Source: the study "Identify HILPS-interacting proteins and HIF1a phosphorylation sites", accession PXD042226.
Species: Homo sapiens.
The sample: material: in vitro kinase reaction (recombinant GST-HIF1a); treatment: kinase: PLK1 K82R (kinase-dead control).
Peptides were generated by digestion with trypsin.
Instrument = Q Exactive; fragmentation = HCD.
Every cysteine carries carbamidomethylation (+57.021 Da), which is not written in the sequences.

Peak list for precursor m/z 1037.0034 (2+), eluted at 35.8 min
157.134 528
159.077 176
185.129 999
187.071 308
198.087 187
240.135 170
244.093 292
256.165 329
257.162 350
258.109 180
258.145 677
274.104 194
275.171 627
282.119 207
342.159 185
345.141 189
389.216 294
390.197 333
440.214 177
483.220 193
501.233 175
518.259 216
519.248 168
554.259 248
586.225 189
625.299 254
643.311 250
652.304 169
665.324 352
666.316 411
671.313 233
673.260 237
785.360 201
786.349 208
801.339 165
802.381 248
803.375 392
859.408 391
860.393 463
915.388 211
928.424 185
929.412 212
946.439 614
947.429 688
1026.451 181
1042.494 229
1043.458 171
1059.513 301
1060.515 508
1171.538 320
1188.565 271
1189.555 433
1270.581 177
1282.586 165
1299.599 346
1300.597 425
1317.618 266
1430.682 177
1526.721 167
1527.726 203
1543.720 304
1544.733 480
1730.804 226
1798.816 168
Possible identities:
* LAASGEGGLQELSGHFEN(deam)QK: 98%
Calculated mass: 2071.9811 Da
Precursor error: +5.4 ppm
Cleavages seen: 15 of 19
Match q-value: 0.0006
Protein: Drebrin (DBN1, Q16643)
Species: Homo sapiens
Measured neutral mass: 2071.992 Da
Fragment matches:
157.134 528 a(2)
159.077 176 int AS
185.129 999 b(2)
187.071 308 int GE
198.087 187 unknown
240.135 170 unknown
244.093 292 int N(deam)Q
256.165 329 b(3)
257.162 350 y(2)-18
258.109 180 int QE
258.145 677 y(2)-17
274.104 194 int SGE
275.171 627 y(2)
282.119 207 int SGH
342.159 185 int GHF
345.141 189 int ASGE
389.216 294 unknown
390.197 333 y(3)
440.214 177 unknown
483.220 193 unknown
501.233 175 y(4)-18
518.259 216 unknown
519.248 168 y(4)
554.259 248 unknown
586.225 189 unknown
625.299 254 b(8)-18
643.311 250 b(8)
652.304 169 unknown
665.324 352 unknown
666.316 411 y(5)
671.313 233 unknown
673.260 237 unknown
785.360 201 y(6)-18
786.349 208 y(6)-17
801.339 165 unknown
802.381 248 unknown
803.375 392 y(6)
859.408 391 unknown
860.393 463 y(7)
915.388 211 unknown
928.424 185 unknown
929.412 212 y(8)-18
946.439 614 unknown
947.429 688 y(8)
1026.451 181 unknown
1042.494 229 y(9)-18
1043.458 171 unknown
1059.513 301 unknown
1060.515 508 y(9)
1171.538 320 y(10)-18
1188.565 271 unknown
1189.555 433 y(10)
1270.581 177 unknown
1282.586 165 unknown
1299.599 346 y(11)-18
1300.597 425 y(11)-17
1317.618 266 y(11)
1430.682 177 y(12)
1526.721 167 y(14)-18
1527.726 203 y(14)-17
1543.720 304 unknown
1544.733 480 y(14)
1730.804 226 y(16)
1798.816 168 b(18)